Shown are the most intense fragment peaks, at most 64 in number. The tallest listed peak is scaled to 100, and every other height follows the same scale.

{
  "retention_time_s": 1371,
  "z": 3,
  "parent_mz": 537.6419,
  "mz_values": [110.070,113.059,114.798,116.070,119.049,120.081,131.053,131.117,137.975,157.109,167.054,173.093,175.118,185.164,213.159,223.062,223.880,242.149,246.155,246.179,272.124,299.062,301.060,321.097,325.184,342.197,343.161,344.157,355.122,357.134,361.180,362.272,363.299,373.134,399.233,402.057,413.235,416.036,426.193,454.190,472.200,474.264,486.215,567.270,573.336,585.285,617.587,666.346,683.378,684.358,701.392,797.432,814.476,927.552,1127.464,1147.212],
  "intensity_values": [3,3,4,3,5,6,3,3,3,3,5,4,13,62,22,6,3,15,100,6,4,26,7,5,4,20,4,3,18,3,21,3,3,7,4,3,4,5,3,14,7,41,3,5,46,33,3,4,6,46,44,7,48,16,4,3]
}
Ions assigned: 175.118 y1; 246.155 y2; 361.180 y3; 474.264 y4; 573.336 y5; 701.392 y6; 814.476 y7; 927.552 y8; 213.159 b2; 342.197 b3; 413.235 b4; 585.285 b6; 684.358 b7; 797.432 b8; 157.109 y1-H2O; 344.157 y3-NH3; 683.378 y6-H2O; 399.233 y7-NH3++; 567.270 b6-H2O; 666.346 b7-H2O; 185.164 a2; 242.149 int. LQ; 272.124 int. GDV; 343.161 int. AGDV; 373.134 int. EAGD
Peptide: VIEAGDVILQVLDAR
P(correct): 99%
Competing matches: nothing close
Modified residues: none; Elemental formula: C71H123N19O23; Precursor error: -0.0 ppm; Explained intensity: 77%; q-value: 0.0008; Taxon: Dictyostelium discoideum; Neutral mass: 1609.904 Da; Residues the ladder does not order: V1-I2, G5-D6

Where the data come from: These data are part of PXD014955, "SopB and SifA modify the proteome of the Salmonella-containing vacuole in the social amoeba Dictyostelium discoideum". Species listed for the study: Dictyostelium discoideum and Salmonella enterica subsp. enterica serovar Typhimurium str. 14028S. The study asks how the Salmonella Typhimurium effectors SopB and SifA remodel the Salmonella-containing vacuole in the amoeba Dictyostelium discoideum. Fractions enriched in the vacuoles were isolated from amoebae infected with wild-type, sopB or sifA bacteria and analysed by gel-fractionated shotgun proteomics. Sample details: fraction: gel slice 5. The enzyme used for digestion was trypsin. The instrument in this experiment was Q Exactive; ions were fragmented by HCD.